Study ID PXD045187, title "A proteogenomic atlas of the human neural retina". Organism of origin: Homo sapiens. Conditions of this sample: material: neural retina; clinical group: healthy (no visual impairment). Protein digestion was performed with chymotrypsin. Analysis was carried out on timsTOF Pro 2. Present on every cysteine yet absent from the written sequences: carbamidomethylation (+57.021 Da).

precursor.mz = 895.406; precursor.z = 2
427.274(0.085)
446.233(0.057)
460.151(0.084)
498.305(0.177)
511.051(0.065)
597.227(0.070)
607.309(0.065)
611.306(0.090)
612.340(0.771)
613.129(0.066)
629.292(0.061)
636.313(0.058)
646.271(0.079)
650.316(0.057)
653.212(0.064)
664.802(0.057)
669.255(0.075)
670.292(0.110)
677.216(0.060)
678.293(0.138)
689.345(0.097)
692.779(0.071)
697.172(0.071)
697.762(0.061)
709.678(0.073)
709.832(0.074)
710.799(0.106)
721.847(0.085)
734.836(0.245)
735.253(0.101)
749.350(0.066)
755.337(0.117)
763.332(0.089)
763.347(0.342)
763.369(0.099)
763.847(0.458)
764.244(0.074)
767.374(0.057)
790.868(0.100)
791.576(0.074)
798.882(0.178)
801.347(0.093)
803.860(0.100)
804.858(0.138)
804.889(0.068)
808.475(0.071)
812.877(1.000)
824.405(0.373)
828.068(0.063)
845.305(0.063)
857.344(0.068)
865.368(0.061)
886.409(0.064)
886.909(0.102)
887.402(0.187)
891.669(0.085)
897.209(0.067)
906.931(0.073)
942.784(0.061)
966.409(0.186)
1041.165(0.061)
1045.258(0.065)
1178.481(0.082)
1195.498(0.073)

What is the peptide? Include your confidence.
VGNRANPDPNCCLGVF (prob. 0.99)

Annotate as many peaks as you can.
812.877 = b(15)^2 | 612.340 = b(6) | 824.405 = b(8) | 734.836 = b(13)^2 | 887.402 = p-NH3^2 13C | 966.409 = y(8) | 678.293 = b(12)^2 | 755.337 = y(6) | 886.909 = p-NH3^2 | 803.860 = b(15)-H2O^2 | 763.332 = b(14)^2 | 1178.481 = y(10) | 669.255 = b(12)-H2O^2 | 1195.498 = b(11) | 886.409 = p-H2O^2

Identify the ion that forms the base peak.
m/z 812.877 is b(15)^2: the first 15 residues (VGNRANPDPNCCLGV), charge 2+.

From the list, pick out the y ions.
y6, y8 and y10.